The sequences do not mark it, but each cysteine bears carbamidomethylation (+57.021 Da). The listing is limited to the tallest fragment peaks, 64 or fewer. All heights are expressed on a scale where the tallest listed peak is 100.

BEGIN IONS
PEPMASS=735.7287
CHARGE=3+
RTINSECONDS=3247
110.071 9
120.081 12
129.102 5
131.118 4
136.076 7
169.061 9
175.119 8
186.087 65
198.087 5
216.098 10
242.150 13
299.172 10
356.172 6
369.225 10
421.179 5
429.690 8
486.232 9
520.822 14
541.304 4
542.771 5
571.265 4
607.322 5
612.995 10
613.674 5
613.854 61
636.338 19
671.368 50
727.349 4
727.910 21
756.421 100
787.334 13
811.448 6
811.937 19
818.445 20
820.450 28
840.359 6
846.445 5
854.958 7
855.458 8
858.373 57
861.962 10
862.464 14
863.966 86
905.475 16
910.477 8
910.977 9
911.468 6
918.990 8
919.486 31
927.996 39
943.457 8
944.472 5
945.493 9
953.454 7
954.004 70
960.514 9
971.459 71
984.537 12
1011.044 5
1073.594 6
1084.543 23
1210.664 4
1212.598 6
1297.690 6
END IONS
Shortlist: {"ANLPSSPLQSHLSQLENLTR": 0.99}
Mods: none
Formula: C94H157N29O32
Calculated mass: 2204.1549 Da
Mass error: +4.2 ppm
Backbone bonds with an ion: 10 of 19
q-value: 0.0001
Observed mass: 2204.164 Da
Order not shown by the fragments: A1-N2, P7-Q9, S13-T19
Annotation:
110.071  Imm-H
169.061  b2-NH3+
175.119  y1+
186.087  b2+
299.172  b3+
636.338  y17+++
818.445  y14++
861.962  y15++
862.464  y15++ 13C
905.475  y16++
945.493  y17-NH3++
954.004  y17++
960.514  y8+
1073.594  y9+
1210.664  y10+
1297.690  y11+
Likely also present: FAHTNSEALLQSQGIDGEGVVLFRPPR, charge 4, m/z 735.38; its peaks: b3+ 356.172, y3+ 369.225, b5+ 571.265, b7+ 787.334, b8+ 858.373, b9+ 971.459, b10+ 1084.543, b11+ 1212.598

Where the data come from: Source species: Scophthalmus maximus. Recorded for this sample: material: liver lipid droplets; time: 48 hours post-injection; treatment: PBS injection (control). Cleavage enzyme: trypsin. Instrument: Q Exactive HF; fragmentation: HCD.